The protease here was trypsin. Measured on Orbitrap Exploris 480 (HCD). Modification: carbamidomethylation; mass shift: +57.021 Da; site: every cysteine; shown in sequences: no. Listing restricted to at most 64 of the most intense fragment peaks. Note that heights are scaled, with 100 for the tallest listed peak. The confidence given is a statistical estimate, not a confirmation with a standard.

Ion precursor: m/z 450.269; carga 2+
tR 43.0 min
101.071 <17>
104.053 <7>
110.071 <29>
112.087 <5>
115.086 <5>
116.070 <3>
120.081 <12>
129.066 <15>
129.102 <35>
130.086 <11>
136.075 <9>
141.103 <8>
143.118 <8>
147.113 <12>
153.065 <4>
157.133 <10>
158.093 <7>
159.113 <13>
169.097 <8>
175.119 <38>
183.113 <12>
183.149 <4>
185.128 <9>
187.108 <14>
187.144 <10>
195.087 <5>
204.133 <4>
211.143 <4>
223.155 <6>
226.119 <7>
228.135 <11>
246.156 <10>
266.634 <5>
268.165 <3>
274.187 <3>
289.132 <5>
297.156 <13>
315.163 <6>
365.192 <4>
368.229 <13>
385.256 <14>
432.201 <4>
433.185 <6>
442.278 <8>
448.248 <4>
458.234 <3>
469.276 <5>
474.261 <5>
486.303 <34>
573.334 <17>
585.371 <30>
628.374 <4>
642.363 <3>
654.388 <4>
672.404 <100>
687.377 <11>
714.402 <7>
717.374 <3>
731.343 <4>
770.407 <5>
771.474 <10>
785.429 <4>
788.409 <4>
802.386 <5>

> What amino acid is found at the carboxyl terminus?
Arginine, i.e. R.

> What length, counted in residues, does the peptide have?
9 residues in total.

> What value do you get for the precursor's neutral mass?
898.523 Da, where the mass equals 2 times (m/z − 1.00728).

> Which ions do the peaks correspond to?
101.07 = a2, 112.09 = imm(R-NH3), 129.07 = b2, 158.09 = y1-NH3, 159.11 = internal-VS-CO, 169.10 = internal-VS-H2O, 175.12 = y1, 183.15 = internal-PL-CO, 187.11 = internal-VS, 211.14 = internal-PL, 228.14 = b3, 297.16 = b4-H2O, 315.16 = b4, 368.23 = y3-NH3, 385.26 = y3, 469.28 = y4-NH3, 486.30 = y4, 585.37 = y5, 654.39 = y6-H2O, 672.40 = y6, 771.47 = y7

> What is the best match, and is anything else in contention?
- GAVSVTPLR	99%